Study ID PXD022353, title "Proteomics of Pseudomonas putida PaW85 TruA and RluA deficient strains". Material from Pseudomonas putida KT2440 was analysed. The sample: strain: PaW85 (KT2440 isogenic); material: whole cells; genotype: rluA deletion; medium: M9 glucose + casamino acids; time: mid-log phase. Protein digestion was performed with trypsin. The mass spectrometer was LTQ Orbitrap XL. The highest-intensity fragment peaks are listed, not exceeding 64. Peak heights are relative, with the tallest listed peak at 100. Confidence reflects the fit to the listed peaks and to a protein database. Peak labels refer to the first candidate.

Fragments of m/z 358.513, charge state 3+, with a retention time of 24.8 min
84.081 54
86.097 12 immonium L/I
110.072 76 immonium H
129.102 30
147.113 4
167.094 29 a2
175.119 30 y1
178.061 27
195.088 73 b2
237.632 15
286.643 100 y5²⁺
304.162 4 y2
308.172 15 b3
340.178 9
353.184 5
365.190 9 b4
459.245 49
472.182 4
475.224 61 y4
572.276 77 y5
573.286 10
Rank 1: GHIGHPGNER (confidence 99%)
Modifications: none
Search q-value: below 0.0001
Protein: Ribonuclease HI (rnhA, Q88FF5)
Residues: 123-132
Taxon: Pseudomonas putida
Residues the ladder does not order: G1-H2, G7-N8